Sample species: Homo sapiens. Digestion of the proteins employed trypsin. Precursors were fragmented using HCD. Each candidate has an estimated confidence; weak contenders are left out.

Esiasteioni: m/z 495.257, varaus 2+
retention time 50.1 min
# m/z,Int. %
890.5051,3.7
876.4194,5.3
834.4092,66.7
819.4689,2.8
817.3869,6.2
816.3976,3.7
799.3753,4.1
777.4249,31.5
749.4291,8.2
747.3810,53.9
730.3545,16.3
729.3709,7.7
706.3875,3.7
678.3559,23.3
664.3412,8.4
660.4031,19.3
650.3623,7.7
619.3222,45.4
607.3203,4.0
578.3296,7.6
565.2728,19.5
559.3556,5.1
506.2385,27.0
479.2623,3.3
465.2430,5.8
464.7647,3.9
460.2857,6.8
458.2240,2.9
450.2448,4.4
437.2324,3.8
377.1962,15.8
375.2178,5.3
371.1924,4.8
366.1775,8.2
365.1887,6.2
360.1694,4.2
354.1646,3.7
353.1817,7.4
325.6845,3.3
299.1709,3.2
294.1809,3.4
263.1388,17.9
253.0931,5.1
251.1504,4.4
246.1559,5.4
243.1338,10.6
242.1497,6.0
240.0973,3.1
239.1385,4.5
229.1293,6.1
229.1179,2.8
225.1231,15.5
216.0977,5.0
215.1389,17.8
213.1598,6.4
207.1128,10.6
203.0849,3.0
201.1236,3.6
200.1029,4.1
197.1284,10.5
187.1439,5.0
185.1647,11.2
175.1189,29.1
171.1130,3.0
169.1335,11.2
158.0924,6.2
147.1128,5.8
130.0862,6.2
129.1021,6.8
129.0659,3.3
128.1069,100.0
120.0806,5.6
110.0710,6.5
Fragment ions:
| m/z | ion |
|---|---|
| 175.1189 | y1+ |
| 246.1559 | y2+ |
| 377.1962 | y3+ |
| 506.2385 | y4+ |
| 619.3222 | y5+ |
| 747.3810 | y6+ |
| 834.4092 | y7+ |
| 243.1338 | b2+ |
| 371.1924 | b3+ |
| 158.0924 | y1-NH3+ |
| 229.1293 | y2-NH3+ |
| 360.1694 | y3-NH3+ |
| 729.3709 | y6-H2O+ |
| 730.3545 | y6-NH3+ |
| 365.1887 | y6-H2O++ |
| 816.3976 | y7-H2O+ |
| 817.3869 | y7-NH3+ |
| 225.1231 | b2-H2O+ |
| 353.1817 | b3-H2O+ |
| 354.1646 | b3-NH3+ |
| 128.1069 | a1+ |
| 215.1389 | a2+ |
| 203.0849 | int MA |
| 216.0977 | int SQ |
| 242.1497 | int QL |
| 458.2240 | int SQLE |
Proposed peptide: [Acetyl]-ISQLEMAR, probability 99%
Chemical formula: C41H72N12O14S
Calculated mass: 988.5012 Da
Cleavages seen: 7 of 7